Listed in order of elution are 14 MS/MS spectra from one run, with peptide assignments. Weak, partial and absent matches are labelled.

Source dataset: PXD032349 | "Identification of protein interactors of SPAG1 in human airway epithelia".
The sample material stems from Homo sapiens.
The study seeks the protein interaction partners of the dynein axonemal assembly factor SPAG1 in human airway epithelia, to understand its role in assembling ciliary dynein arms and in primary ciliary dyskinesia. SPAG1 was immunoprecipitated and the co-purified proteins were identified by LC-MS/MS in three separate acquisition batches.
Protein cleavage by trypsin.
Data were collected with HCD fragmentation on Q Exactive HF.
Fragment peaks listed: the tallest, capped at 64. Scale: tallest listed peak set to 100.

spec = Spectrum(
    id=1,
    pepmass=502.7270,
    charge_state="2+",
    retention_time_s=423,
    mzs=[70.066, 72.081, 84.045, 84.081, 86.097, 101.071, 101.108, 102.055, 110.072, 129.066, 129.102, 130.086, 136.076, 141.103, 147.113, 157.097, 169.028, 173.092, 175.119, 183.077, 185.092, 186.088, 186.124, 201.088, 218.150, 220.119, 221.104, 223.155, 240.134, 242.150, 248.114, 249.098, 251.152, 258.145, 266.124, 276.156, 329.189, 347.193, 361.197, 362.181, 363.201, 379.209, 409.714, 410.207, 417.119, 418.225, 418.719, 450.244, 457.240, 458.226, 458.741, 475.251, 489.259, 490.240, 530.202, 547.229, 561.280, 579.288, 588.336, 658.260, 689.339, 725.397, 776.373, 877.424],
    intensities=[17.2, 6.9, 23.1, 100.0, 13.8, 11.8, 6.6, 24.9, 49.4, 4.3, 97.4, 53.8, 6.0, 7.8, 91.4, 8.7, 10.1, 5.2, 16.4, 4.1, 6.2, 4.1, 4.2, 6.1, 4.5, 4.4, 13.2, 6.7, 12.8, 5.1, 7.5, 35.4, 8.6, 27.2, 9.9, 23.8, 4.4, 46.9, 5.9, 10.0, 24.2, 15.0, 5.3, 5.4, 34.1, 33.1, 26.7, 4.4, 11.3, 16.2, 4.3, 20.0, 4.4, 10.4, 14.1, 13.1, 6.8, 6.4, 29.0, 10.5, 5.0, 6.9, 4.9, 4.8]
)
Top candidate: C[Trioxidation]QHLQAEK 85% / other 15%
Ion assignments: imm(E-H2O) (84.045); imm(K-NH3) (84.081); imm(L/I) (86.097); imm(Q) (101.071); imm(K) (101.108); imm(E) (102.055); imm(H) (110.072); y1-H2O (129.102); y1-NH3 (130.086); y1 (147.113); internal AE-CO (173.092); internal AE-H2O (183.077); internal AE (201.088); internal HL-CO (223.155); internal LQ (242.150); internal HL (251.152); y2-H2O (258.145); internal QH (266.124); y2 (276.156); y3 (347.193); y6²⁺ (363.201); internal QHL (379.209); b3 (417.119); y7-H2O²⁺ (418.225); y7-NH3²⁺ (418.719); internal HLQA (450.244); y4-H2O (457.240); y4-NH3 (458.226); y4 (475.251); b4 (530.202); y5 (588.336); b5 (658.260); y6 (725.397)

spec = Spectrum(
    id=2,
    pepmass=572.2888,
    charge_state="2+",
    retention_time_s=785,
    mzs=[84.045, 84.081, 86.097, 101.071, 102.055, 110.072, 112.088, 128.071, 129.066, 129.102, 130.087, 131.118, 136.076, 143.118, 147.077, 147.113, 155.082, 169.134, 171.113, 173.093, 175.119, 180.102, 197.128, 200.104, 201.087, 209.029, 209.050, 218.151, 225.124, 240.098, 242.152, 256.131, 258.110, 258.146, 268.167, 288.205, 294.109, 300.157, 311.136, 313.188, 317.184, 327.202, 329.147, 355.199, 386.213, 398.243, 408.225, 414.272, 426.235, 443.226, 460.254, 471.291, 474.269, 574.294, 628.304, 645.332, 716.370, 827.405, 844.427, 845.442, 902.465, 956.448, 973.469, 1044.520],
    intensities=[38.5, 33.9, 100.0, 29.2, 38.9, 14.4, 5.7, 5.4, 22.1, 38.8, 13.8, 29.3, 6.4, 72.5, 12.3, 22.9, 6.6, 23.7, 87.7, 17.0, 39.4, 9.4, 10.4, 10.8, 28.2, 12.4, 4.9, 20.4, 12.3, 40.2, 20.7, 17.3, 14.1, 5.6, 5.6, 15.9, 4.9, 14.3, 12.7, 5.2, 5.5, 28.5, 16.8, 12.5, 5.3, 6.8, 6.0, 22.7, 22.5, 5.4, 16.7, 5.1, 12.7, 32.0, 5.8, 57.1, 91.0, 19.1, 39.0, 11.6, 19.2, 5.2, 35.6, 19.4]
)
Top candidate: VAEQAAND[Carbamidomethyl]LR 90%
Ion assignments: imm(E-H2O) (84.045); imm(L/I) (86.097); imm(Q) (101.071); imm(E) (102.055); imm(R-NH3) (112.088); a2 (143.118); b2 (171.113); internal AE-CO (173.093); y1 (175.119); internal QA (200.104); internal AE (201.087); internal EQ-H2O (240.098); internal EQ (258.110); y2 (288.205); b3 (300.157); internal AEQ-H2O (311.136); internal AEQ (329.147); y3-NH3 (443.226); y3 (460.254); y4 (574.294); y5-NH3 (628.304); y5 (645.332); y6 (716.370); y7-NH3 (827.405); y7 (844.427); y8-NH3 (956.448); y8 (973.469); y9 (1044.520)

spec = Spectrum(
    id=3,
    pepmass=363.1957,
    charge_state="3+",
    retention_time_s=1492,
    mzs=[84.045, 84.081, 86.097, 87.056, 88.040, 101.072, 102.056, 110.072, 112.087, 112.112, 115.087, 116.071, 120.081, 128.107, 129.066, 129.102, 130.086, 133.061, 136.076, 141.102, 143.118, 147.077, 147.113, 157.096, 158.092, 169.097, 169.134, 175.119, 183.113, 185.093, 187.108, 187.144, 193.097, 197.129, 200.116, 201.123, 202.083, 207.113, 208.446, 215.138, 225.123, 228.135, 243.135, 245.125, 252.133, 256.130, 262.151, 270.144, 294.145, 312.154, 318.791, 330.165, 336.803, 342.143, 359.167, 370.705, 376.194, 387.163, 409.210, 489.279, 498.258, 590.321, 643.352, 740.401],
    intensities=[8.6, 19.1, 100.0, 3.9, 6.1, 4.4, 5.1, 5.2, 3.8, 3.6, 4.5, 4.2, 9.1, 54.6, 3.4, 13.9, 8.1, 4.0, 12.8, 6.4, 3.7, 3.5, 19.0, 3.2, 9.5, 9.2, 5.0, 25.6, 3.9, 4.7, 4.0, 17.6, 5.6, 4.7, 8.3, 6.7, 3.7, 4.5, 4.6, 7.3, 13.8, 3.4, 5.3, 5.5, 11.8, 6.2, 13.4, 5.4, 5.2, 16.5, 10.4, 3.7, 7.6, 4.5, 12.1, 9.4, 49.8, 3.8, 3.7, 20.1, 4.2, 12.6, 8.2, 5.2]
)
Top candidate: [Acetyl]-LSSPATLNSR 90%
Ion assignments: imm(L/I) (86.097); imm(N) (87.056); imm(R-NH3) (112.087); a1 (128.107); internal PA-CO (141.102); internal SP-CO (157.096); y1-NH3 (158.092); internal PA (169.097); y1 (175.119); internal SP (185.093); internal NS (202.083); a2 (215.138); b2-H2O (225.123); internal LN (228.135); b2 (243.135); y2-NH3 (245.125); internal PAT-H2O (252.133); internal SPA (256.130); y2 (262.151); internal PAT (270.144); b3-H2O (312.154); b3 (330.165); y3-NH3 (359.167); y7-H2O²⁺ (370.705); y3 (376.194); b4-H2O (409.210); y4 (489.279); b5 (498.258); y5 (590.321); y6-H2O (643.352); y7-H2O (740.401)

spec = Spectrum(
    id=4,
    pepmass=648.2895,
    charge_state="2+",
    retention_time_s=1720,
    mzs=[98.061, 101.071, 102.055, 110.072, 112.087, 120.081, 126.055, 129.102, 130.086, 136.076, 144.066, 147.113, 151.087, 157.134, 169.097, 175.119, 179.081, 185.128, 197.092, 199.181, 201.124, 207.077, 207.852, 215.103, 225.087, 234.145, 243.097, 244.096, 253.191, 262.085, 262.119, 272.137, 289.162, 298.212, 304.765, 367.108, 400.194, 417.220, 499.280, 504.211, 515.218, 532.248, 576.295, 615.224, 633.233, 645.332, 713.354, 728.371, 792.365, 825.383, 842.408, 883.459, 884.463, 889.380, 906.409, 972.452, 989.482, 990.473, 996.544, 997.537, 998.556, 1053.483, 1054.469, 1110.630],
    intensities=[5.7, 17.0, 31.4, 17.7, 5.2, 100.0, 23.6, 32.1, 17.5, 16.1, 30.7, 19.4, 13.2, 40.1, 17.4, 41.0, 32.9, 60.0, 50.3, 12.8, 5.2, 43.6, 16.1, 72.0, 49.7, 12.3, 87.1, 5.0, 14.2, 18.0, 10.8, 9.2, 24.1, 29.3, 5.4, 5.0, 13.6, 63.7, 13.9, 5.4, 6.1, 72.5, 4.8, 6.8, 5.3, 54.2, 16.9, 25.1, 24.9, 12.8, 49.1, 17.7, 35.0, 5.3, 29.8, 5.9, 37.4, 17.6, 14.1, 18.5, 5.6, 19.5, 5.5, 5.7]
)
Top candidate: [Acetyl]-EAFNM[Oxidation]IDQNR 85% / other 15%
Ion assignments: imm(Q) (101.071); imm(E) (102.055); imm(R-NH3) (112.087); imm(F) (120.081); a1 (144.066); y1 (175.119); a2 (215.103); b2-H2O (225.087); b2 (243.097); internal NM[Oxidation] (262.085); internal FN (262.119); y2-NH3 (272.137); y2 (289.162); y3-NH3 (400.194); y3 (417.220); b4 (504.211); y4-NH3 (515.218); y4 (532.248); b5-H2O (633.233); y5 (645.332); y6-CH4SO (728.371); y6 (792.365); y7-CH4SO (842.408); y7-NH3 (889.380); y7 (906.409); y8-CH4SO (989.482); y8 (1053.483)

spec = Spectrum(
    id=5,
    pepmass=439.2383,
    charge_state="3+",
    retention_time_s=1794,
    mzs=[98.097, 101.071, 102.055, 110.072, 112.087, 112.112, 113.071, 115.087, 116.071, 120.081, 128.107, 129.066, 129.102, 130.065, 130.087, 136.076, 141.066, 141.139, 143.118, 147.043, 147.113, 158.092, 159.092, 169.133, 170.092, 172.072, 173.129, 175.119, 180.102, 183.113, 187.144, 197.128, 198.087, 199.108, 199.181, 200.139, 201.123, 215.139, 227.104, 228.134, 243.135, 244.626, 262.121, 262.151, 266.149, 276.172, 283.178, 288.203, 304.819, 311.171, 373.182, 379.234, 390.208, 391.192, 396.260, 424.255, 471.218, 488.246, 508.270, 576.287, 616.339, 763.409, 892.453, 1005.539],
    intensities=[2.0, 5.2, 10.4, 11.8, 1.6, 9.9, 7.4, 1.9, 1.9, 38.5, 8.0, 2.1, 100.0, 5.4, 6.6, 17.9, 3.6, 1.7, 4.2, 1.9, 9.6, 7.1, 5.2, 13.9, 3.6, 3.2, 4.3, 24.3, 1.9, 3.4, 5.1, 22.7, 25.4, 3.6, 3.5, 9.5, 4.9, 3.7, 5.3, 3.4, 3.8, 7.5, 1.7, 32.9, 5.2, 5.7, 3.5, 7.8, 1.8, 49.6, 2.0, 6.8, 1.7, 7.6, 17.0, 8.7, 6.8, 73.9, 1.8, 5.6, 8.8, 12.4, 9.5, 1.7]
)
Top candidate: [Delta:H(2)C(2)]-LGNIEFKPESR 90%
Ion assignments: imm(E) (102.055); imm(R-NH3) (112.087); a1 (112.112); imm(F) (120.081); y1-NH3 (158.092); a2 (169.133); internal GN (172.072); y1 (175.119); b2 (197.128); internal PE-CO (199.108); internal NI-CO (200.139); internal IE-CO (215.139); internal PE (227.104); internal NI (228.134); internal IE (243.135); y4²⁺ (244.626); y2 (262.151); internal FK (276.172); a3 (283.178); b3 (311.171); y3-H2O (373.182); y3 (391.192); a4 (396.260); b4 (424.255); y4-NH3 (471.218); y4 (488.246); y5 (616.339); y6 (763.409); y7 (892.453); y8 (1005.539)

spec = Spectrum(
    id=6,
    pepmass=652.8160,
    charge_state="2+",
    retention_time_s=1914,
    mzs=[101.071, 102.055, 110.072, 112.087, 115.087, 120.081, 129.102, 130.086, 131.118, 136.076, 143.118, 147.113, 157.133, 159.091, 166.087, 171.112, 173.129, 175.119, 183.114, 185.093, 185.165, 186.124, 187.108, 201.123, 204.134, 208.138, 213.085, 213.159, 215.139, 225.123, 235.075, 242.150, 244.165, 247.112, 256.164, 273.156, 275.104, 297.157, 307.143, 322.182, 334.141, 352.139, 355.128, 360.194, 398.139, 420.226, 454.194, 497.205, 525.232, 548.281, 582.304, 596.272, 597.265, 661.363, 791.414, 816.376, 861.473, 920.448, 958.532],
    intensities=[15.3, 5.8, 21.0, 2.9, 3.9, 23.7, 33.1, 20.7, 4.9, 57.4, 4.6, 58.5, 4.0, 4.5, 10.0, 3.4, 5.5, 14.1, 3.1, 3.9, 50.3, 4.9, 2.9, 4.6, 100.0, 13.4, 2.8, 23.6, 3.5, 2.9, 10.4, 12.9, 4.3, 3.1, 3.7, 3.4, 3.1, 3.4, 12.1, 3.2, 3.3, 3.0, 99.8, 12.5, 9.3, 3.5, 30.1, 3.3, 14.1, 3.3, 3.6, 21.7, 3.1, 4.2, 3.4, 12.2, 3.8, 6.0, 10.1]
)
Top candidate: LVM[Oxidation]SYVAAVC[Trioxidation]GK 90%
Ion assignments: y1-H2O (129.102); y1-NH3 (130.086); imm(Y) (136.076); internal VA-CO (143.118); y1 (147.113); internal VA (171.112); a2 (185.165); y2-H2O (186.124); y2-NH3 (187.108); y2 (204.134); b2 (213.159); internal M[Oxidation]S (235.075); internal VAA (242.150); internal VM[Oxidation] (247.112); internal VM[Oxidation]S (334.141); y3 (355.128); b3 (360.194); internal M[Oxidation]SY (398.139); y4 (454.194); internal VM[Oxidation]SY (497.205); y5 (525.232); y6 (596.272)

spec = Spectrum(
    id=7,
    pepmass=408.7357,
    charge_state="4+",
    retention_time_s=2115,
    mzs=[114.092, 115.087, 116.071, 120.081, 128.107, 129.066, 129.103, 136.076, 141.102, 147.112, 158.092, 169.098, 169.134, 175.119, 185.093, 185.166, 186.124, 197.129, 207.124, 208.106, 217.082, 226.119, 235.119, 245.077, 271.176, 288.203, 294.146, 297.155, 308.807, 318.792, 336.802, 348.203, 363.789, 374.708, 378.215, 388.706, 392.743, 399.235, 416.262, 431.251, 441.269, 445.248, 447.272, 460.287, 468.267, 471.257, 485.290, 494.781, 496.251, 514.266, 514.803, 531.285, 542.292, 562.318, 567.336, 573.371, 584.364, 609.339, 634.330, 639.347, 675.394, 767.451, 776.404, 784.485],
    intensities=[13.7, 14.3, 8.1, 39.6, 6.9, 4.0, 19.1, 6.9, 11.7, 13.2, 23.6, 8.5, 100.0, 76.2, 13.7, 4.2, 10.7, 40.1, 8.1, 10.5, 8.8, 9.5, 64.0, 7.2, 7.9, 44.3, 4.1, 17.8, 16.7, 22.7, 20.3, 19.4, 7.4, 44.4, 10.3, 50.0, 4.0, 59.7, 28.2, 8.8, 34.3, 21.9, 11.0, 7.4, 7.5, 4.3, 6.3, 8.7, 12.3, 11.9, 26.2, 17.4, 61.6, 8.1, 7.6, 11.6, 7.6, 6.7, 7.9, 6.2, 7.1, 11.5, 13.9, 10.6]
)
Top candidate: [Carbamidomethyl]-AGKLDPHLVLDQLR 70% / other 30%
Ion assignments: b1 (129.066); a2 (158.092); y1 (175.119); y2-NH3 (271.176); y2 (288.203); b3-NH3 (297.155); internal PHL (348.203); b7²⁺ (388.706); y3-NH3 (399.235); y3 (416.262); internal LVLD (441.269); b8²⁺ (445.248); internal PHLV (447.272); b9²⁺ (494.781); y4-NH3 (514.266); y4 (531.285); b5 (542.292); b6 (639.347); b7 (776.404)

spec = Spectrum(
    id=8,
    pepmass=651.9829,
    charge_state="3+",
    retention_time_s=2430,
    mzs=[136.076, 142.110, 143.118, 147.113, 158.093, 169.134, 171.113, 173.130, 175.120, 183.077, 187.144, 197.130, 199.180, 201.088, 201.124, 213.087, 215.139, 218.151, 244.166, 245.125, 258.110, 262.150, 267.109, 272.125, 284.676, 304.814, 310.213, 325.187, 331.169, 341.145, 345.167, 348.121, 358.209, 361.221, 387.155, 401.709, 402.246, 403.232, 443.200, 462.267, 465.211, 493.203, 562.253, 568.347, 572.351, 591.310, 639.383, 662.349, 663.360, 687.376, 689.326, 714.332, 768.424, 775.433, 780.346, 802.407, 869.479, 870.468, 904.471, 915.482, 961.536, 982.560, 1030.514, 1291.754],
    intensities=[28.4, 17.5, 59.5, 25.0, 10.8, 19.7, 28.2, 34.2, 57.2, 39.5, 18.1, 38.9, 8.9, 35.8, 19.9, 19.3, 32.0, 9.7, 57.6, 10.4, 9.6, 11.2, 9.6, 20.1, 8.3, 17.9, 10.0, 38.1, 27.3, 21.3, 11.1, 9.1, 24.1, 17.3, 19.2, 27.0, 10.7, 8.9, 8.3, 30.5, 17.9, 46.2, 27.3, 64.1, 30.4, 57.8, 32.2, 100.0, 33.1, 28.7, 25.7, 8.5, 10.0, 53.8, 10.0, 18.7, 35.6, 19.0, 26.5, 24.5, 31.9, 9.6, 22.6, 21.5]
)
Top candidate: LTAEM[Oxidation]PDQFEIAETVSR isolated at M+1 99%
Ion assignments: y1-NH3 (158.093); y1 (175.120); a2 (187.144); b2-H2O (197.130); b2 (215.139); y2-NH3 (245.125); y2 (262.150); internal PDQ (341.145); internal AEM[Oxidation] (348.121); y3 (361.221); y4 (462.267); b5 (562.253); y5 (591.310); y6 (662.349); y7 (775.433); y8 (904.471)

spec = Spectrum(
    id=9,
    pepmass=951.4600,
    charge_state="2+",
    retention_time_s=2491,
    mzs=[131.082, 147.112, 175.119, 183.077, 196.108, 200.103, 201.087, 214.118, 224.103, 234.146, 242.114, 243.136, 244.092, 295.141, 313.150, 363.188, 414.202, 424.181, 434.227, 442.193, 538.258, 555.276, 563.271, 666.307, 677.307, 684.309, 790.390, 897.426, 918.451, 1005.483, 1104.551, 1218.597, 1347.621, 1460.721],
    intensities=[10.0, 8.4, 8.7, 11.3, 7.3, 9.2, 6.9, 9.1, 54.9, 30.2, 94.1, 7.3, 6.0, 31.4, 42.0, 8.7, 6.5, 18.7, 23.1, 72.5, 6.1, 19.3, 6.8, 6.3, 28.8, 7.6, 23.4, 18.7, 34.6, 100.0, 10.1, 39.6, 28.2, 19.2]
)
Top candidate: [Acetyl]-AQAELENVSGALNEAESK 75% / other 25%
Ion assignments: y1 (147.112); internal AE-H2O (183.077); internal QA (200.103); internal AE (201.087); a2 (214.118); b2-H2O (224.103); y2 (234.146); b2 (242.114); internal EL (243.136); internal EN (244.092); b3-H2O (295.141); b3 (313.150); y3 (363.188); b4-H2O (424.181); y4 (434.227); b4 (442.193); b5-NH3 (538.258); b5 (555.276); y5 (563.271); b6-H2O (666.307); y6 (677.307); y7 (790.390); b8 (897.426); y9 (918.451); y10 (1005.483); y11 (1104.551); y12 (1218.597); y13 (1347.621); y14 (1460.721)

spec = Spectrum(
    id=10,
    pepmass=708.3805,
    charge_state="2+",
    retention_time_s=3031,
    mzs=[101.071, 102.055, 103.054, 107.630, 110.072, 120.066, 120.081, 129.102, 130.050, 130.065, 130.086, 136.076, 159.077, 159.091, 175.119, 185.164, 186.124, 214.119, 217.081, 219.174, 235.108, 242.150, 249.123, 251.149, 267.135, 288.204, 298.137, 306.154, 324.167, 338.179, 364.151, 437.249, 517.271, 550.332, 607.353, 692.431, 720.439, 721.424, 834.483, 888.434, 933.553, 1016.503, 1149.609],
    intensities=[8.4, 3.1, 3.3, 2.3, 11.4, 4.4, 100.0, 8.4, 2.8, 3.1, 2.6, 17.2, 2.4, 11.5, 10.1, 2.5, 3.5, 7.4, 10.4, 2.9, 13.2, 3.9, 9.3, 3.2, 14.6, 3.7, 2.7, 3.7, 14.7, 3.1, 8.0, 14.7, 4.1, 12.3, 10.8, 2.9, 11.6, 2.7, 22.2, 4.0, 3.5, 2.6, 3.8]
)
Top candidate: VSHLLGINVTDFT 99%
Ion assignments: y1-H2O (102.055); imm(H) (110.072); y1 (120.066); imm(F) (120.081); internal NV-CO (186.124); internal NV (214.119); internal TD (217.081); y2-H2O (249.123); internal HL (251.149); y2 (267.135); b3-H2O (306.154); b3 (324.167); internal SHL (338.179); y3-H2O (364.151); b4 (437.249); b5 (550.332); b6 (607.353); b7 (720.439); b8 (834.483); b9 (933.553); b11 (1149.609)

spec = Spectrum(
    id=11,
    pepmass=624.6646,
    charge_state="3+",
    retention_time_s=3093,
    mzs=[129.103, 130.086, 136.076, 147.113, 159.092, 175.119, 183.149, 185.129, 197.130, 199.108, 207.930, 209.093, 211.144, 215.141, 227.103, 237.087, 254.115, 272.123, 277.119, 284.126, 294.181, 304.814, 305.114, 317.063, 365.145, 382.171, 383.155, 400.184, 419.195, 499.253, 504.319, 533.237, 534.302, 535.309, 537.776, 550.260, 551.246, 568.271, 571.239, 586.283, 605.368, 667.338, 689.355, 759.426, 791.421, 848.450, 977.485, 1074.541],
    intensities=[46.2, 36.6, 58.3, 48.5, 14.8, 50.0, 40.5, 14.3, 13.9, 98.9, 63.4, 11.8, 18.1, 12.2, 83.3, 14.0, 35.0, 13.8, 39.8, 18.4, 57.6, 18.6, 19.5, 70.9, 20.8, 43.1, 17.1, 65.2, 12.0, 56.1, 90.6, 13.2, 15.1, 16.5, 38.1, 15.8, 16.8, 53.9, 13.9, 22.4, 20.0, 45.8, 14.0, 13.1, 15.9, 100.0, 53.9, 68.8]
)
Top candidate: [Acetyl]-QTQVSVLPEGGETPLFK 90%
Ion assignments: y1-H2O (129.103); y1-NH3 (130.086); y1 (147.113); internal LP-CO (183.149); internal TP (199.108); internal PE-H2O (209.093); internal LP (211.144); internal PE (227.103); b2-H2O (254.115); b2 (272.123); internal PEG (284.126); y2 (294.181); b3-H2O (382.171); b3-NH3 (383.155); b3 (400.184); b4 (499.253); y4 (504.319); y10²⁺ (537.776); b5-H2O (568.271); internal PEGGET (571.239); b5 (586.283); y5 (605.368); b6-H2O (667.338); y7 (791.421); y8 (848.450); y9 (977.485); y10 (1074.541)

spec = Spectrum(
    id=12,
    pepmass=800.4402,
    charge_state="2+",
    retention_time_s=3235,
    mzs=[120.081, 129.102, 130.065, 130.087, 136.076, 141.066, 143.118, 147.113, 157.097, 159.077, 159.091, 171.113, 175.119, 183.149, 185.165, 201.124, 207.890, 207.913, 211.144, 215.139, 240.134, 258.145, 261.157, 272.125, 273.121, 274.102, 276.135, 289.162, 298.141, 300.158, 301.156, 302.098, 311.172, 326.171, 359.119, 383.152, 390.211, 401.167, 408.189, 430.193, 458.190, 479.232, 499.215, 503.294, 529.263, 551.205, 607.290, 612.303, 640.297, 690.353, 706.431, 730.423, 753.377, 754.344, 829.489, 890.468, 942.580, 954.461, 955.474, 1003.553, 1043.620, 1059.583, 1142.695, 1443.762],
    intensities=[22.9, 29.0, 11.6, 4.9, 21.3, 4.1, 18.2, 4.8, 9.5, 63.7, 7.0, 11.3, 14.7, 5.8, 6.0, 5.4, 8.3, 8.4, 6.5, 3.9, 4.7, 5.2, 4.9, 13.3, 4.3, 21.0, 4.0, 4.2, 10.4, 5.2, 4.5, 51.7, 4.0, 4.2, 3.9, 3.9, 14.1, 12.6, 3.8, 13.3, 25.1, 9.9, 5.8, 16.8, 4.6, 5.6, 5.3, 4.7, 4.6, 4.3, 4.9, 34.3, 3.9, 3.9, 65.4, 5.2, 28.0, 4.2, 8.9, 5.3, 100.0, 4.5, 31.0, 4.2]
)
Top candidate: GVDE[Carbamidomethyl]VTIVNILTNR 75% / other 25%
Ion assignments: a2 (129.102); b2 (157.097); y1 (175.119); internal VT (201.124); internal TI (215.139); b3 (272.125); internal DE[Carbamidomethyl]-CO (274.102); y2 (289.162); internal DE[Carbamidomethyl] (302.098); y3 (390.211); internal VDE[Carbamidomethyl] (401.167); a4 (430.193); b4 (458.190); y4 (503.294); b6-H2O (640.297); y6 (730.423); b7-H2O (753.377); y7 (829.489); y8 (942.580); y9 (1043.620); y10 (1142.695)

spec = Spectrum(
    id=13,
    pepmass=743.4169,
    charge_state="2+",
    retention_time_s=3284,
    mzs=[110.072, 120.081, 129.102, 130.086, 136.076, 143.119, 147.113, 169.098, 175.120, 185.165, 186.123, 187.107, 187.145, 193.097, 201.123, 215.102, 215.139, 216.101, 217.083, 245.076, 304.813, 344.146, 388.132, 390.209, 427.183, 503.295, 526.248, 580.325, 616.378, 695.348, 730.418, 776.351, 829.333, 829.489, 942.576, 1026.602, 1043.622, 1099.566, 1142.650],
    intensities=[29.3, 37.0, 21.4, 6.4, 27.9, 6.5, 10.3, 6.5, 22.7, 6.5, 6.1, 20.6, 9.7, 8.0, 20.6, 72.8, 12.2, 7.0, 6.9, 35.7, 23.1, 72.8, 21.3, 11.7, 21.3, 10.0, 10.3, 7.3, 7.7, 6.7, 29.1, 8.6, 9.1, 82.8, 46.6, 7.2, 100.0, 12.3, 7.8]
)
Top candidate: VDEVTIVNILTNR 99%
Ion assignments: y1 (175.120); a2 (187.107); internal TI-CO (187.145); internal VT (201.123); b2 (215.102); internal TI (215.139); internal DE-CO (217.083); internal DE (245.076); b3 (344.146); y3 (390.209); y4 (503.295); b5-H2O (526.248); y5 (616.378); y6 (730.418); y7 (829.489); y8 (942.576); y9-NH3 (1026.602); y9 (1043.622)

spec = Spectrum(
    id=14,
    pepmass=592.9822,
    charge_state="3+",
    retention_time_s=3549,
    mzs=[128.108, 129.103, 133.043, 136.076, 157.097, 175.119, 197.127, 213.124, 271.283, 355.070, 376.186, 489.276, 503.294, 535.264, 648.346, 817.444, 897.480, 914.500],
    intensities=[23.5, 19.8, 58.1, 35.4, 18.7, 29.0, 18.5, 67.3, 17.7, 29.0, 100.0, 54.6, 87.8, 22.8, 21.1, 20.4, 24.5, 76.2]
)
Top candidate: [Acetyl]-LGYILTC[Carbamidomethyl]PSNLGTGLR 40% / other 60%
Ion assignments: a1 (128.108); imm(C(cam)) (133.043); imm(Y) (136.076); y1 (175.119); b2 (213.124); b3 (376.186); b4 (489.276); y5 (503.294); y8 (817.444); y9-NH3 (897.480); y9 (914.500)